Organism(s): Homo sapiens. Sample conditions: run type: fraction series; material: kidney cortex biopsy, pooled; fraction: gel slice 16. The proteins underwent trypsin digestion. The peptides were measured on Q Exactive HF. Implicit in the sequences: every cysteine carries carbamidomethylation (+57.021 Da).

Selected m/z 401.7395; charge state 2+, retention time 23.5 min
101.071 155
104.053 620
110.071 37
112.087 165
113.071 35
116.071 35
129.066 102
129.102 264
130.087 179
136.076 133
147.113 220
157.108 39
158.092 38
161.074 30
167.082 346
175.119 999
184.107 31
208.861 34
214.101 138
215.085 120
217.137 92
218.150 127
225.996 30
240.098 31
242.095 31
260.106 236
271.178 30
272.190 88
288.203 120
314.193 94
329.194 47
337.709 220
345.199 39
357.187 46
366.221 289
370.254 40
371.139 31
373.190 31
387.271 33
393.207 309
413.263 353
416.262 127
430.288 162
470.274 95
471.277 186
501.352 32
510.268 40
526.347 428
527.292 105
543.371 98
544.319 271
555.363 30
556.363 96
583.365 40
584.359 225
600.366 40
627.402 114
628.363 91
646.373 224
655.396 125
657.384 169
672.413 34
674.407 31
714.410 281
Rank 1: AGMIVRR
Conf.: secure
Alternatives: nothing close
PTMs: none; Chemical formula: C33H63N13O8S; Error: +0.1 ppm; From protein: 3'(2'),5'-bisphosphate nucleotidase 1 (BPNT1, O95861); Protein positions: 22-28
Fragment assignments:
ion	m/z
a2	101.071
Imm-M	104.053
Imm-R-NH3	112.087
b2	129.066
y1-H2O	157.108
y1-NH3	158.092
y1	175.119
b3-H2O	242.095
b3	260.106
y4^2	272.190
y2-NH3	314.193
y5-NH3^2	329.194
y5^2	337.709
y6^2	366.221
b4	373.190
y3-NH3	413.263
y3	430.288
y4-NH3	526.347
y4	543.371
a6	600.366
b6	628.363
y5-NH3	657.384
y5	674.407
y6-NH3	714.410